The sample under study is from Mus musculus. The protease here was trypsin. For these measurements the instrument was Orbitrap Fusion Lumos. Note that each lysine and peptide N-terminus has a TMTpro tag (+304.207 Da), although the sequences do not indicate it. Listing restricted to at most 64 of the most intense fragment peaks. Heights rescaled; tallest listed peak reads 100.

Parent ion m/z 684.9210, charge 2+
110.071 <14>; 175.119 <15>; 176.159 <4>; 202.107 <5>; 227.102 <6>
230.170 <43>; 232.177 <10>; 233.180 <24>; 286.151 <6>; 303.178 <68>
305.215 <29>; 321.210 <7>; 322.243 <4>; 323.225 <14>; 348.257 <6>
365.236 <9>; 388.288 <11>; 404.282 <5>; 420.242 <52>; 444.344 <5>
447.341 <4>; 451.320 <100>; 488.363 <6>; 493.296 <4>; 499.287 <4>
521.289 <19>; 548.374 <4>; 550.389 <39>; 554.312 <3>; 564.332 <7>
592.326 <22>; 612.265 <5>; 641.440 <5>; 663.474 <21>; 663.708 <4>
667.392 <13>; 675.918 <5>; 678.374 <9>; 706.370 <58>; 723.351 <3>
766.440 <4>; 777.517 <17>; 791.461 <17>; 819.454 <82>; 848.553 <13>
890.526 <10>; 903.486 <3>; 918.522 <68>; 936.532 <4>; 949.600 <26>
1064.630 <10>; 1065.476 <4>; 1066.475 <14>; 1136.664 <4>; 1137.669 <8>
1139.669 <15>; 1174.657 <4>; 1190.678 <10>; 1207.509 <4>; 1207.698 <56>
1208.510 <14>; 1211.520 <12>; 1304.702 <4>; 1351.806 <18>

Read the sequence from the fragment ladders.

The precursor ion at m/z 684.9210 carries charge 2+, so its neutral mass is 1367.827 Da.

We read the y series from the C-terminus, starting from water plus a proton (19.018):
y1 451.320: +432.302 = K(+304.21)
y2 550.389: +99.069 = V
y3 663.474: +113.085 = L/I
y4 777.517: +114.043 = N
y5 848.553: +71.036 = A
y6 949.600: +101.047 = T
From the final y ion to the whole peptide (MH+): 419.23 = D with the terminal +304.21

b ions in order from the N-terminus, measured from a proton (1.007):
b1 420.242: +419.235 = D with the terminal +304.21
b2 521.289: +101.047 = T
b3 592.326: +71.037 = A
b4 706.370: +114.044 = N
b5 819.454: +113.084 = L/I
b6 918.522: +99.068 = V
From the last b ion up to MH+ less water: 432.30 = K(+304.21)

matched_peptide = DTANLVK; calculated_mass = 1367.827 Da. These steps cannot tell L from I.

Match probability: 99%
Peak labels:
- 305.215: whole tag
- 420.242: b1
- 451.320: y1
- 493.296: a2
- 521.289: b2
- 550.389: y2
- 564.332: a3
- 592.326: b3
- 663.474: y3
- 675.918: precursor-H2O^2
- 678.374: a4
- 706.370: b4
- 777.517: y4
- 791.461: a5
- 819.454: b5
- 848.553: y5
- 890.526: a6
- 918.522: b6
- 949.600: y6